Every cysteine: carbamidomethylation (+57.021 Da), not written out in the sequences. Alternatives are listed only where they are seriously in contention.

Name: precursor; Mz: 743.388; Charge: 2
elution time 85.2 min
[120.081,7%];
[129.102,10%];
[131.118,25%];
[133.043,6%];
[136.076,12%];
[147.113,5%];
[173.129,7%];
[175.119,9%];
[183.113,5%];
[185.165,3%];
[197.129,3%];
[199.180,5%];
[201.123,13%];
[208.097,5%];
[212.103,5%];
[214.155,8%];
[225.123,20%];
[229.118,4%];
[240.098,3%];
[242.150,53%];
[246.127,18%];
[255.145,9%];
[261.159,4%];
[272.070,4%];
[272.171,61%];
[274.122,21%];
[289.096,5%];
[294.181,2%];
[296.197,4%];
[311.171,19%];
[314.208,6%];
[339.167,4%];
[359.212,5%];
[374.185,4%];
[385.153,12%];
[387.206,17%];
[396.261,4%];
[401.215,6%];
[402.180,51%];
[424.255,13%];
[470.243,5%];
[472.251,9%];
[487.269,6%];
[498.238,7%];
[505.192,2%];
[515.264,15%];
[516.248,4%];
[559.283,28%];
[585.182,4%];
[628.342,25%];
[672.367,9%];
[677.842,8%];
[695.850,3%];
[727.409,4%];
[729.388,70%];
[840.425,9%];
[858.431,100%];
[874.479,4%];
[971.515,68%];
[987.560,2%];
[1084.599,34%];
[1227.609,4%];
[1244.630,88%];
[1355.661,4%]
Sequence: LQCLIEGLSAEPR (prob. 99%)
Modifications: only the fixed ones; Molecular formula: C63H108N18O21S; Theoretical neutral mass: 1484.7657 Da; Intensity explained: 82%; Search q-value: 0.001; Protein: Importin subunit beta-1 (KPNB1, Q14974); Protein's organism: Homo sapiens; Measured neutral mass: 1484.761 Da; Cleavage: one end was not made by the enzyme; Residues the ladder does not order: L1-Q2
Marked peaks:
* 858.43 = y8
* 1244.63 = y11
* 729.39 = y7
* 971.52 = y9
* 272.17 = y2
* 242.15 = b2
* 402.18 = b3
* 1084.60 = y10
* 559.28 = y5
* 628.34 = b5
* 274.12 = internal CL
* 225.12 = b2-NH3
* 246.13 = internal CL-CO
* 387.21 = internal CLI
* 515.26 = b4
* 201.12 = internal LS
* 385.15 = b3-NH3
* 175.12 = y1
* 472.25 = y4
* 255.15 = y2-NH3
* 672.37 = y6
* 840.43 = y8-H2O
* 677.84 = y12-H2O++
* 214.16 = a2
* 498.24 = b4-NH3
* 173.13 = internal LS-CO
* 133.04 = immonium C(cam)
* 401.22 = y3
* 487.27 = a4
* 289.10 = internal QC
* 183.11 = internal LS-H2O
* 1355.66 = y12-NH3
* 1227.61 = y11-NH3
* 516.25 = internal CLIE
* 374.19 = a3

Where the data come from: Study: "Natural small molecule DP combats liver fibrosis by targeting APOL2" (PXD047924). The sample originates from Homo sapiens. The protease used was trypsin. Which instrument and fragmentation? Q Exactive and HCD.